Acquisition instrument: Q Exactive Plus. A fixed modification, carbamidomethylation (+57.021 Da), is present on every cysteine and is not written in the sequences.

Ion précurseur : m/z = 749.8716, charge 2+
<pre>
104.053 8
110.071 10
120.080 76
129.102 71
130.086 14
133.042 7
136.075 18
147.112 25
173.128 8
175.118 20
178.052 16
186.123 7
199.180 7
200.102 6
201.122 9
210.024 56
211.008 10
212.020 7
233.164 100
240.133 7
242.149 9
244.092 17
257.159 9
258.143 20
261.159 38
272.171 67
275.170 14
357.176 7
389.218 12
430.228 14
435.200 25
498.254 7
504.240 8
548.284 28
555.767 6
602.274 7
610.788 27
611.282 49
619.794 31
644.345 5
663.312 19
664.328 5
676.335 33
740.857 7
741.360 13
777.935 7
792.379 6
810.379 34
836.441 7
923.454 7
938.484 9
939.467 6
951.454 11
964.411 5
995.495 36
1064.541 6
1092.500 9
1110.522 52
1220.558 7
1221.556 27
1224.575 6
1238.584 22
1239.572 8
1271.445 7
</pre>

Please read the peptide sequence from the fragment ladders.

The 2+ precursor at m/z 749.8716 corresponds to a neutral mass of 1497.729 Da.

The y ladder begins at 19.018 (water plus a proton) and is read from the C-terminus:
y1 147.112: +128.094 = K
y2 275.170: +128.058 = Q
y3 435.200: +160.030 = C(+57.02)
y4 548.284: +113.084 = L/I
y5 663.312: +115.028 = D
y6 810.379: +147.067 = F
y7 938.484: +128.105 = K
y8 995.495: +57.011 = G
y9 1110.522: +115.027 = D
y10 1238.584: +128.062 = Q
Remaining mass between the last y ion and MH+: 260.15 = tentatively F + L/I, order unknown

b ladder from the N-terminus, baseline proton = 1.007:
b2 261.159: +260.152 = tentatively F + L/I, order unknown
b3 389.218: +128.059 = Q
b4 504.240: +115.022 = D
b(n) 951.454: +447.214 = a stretch of undetermined residues
b(n) 1064.541: +113.087 = L/I
b(n) 1224.575: +160.034 = C(+57.02)
Difference between MH+ less water and the last b ion: 256.15 = tentatively K + Q, order unknown

Sequence with mass gaps: [260.152]QDGKFDLCQK. Read L as L or I.

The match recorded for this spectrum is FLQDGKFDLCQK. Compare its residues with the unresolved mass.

260.152: FL, 260.152 by calculation
Whole peptide: calculated 1497.729 Da, measured 1497.729.

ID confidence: confident, 99%
Peaks accounted for: 120.08 -> immonium F; 129.10 -> y1-H2O; 130.09 -> y1-NH3; 133.04 -> immonium C(cam); 147.11 -> y1; 186.12 -> internal GK; 233.16 -> a2; 242.15 -> internal LQ; 244.09 -> internal QD; 257.16 -> y2-H2O; 258.14 -> y2-NH3; 261.16 -> b2; 275.17 -> y2; 357.18 -> internal LQD; 389.22 -> b3; 435.20 -> y3; 498.25 -> y8²⁺; 504.24 -> b4; 548.28 -> y4; 555.77 -> y9²⁺; 610.79 -> y10-H2O²⁺; 611.28 -> y10-NH3²⁺; 619.79 -> y10²⁺; 663.31 -> y5; 676.34 -> y11²⁺; 740.86 -> p-H2O²⁺; 741.36 -> p-NH3²⁺; 810.38 -> y6; 923.45 -> a8; 938.48 -> y7; 951.45 -> b8; 995.50 -> y8; 1064.54 -> b9; 1092.50 -> y9-H2O; 1110.52 -> y9; 1220.56 -> y10-H2O; 1221.56 -> y10-NH3; 1224.58 -> b10; 1238.58 -> y10; 1239.57 -> y10 isotope